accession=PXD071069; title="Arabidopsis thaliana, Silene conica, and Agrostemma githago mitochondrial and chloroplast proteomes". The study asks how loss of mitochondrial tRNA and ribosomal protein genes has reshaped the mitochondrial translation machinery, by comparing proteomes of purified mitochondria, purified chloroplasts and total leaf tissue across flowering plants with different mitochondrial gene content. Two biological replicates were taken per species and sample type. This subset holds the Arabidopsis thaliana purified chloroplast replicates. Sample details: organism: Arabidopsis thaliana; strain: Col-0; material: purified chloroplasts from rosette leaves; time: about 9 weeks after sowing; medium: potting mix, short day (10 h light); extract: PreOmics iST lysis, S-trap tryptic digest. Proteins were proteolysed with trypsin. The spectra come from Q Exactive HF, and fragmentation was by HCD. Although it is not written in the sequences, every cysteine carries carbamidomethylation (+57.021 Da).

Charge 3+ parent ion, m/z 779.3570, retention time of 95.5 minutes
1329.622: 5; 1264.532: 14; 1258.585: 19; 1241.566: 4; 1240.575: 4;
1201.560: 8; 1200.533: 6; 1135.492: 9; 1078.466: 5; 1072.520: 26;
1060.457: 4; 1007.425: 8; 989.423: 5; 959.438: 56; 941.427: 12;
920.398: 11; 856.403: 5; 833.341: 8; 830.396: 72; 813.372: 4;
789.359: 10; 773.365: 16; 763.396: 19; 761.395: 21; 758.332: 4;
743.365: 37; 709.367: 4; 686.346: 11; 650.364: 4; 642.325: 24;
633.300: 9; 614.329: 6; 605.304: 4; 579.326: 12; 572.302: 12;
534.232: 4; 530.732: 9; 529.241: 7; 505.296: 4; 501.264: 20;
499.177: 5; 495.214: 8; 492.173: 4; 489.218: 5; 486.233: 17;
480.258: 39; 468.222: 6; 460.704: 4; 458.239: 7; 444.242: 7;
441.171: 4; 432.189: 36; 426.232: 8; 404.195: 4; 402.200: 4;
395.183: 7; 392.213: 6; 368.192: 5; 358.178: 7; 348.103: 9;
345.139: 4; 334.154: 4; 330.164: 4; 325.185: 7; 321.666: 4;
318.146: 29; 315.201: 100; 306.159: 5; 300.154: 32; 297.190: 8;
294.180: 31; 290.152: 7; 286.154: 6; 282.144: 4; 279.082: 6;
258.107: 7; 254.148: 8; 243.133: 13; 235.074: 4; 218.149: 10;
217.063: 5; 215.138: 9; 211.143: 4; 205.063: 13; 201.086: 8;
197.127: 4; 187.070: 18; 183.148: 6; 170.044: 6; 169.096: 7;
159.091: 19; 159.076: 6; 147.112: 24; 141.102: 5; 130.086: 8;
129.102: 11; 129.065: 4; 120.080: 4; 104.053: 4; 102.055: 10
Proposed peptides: {"M[+15.9949]GINPIM[+15.9949]MSAGELESGNAGEPAK": 0.80, "M[+15.9949]GINPIMM[+15.9949]SAGELESGNAGEPAK": 0.20}
The fragments leave the site open.
Ion assignments (first sequence): 147.112: y1 | 218.149: y2 | 315.201: y3 | 444.242: y4 | 501.264: y5 | 572.302: y6 | 686.346: y7 | 743.365: y8 | 830.396: y9 | 959.438: y10 | 1072.520: y11 | 1201.560: y12 | 1258.585: y13 | 1329.622: y14 | 205.063: b2 | 318.146: b3 | 432.189: b4 | 529.241: b5 | 642.325: b6 | 789.359: b7 | 920.398: b8 | 1007.425: b9 | 1078.466: b10 | 1135.492: b11 | 1264.532: b12 | 129.102: y1-H2O | 130.086: y1-NH3 | 297.190: y3-H2O | 426.232: y4-H2O | 813.372: y9-NH3 | 941.427: y10-H2O | 1240.575: y13-H2O | 1241.566: y13-NH3 | 254.148: b3-CH4SO | 368.192: b4-CH4SO | 856.403: b8-CH4SO | 989.423: b9-H2O | 1060.457: b10-H2O | 1200.533: b12-CH4SO | 290.152: a3 | 404.195: a4 | 614.329: a6 | 129.065: int AG | 141.102: int PA-CO | 159.076: int SA | 169.096: int PA | 183.148: int PI-CO | 187.070: int GE | 211.143: int PI | 215.138: int EL-CO | 243.133: int EL | 258.107: int AGE | 279.082: int M[+15.9949]M | 282.144: int GEL-H2O | 300.154: int GEL | 325.185: int INP | 330.164: int LES | 345.139: int SAGE | 358.178: int PIM[+15.9949] | 489.218: int PIM[+15.9949]M | 102.055: imm(E) | 104.053: imm(M)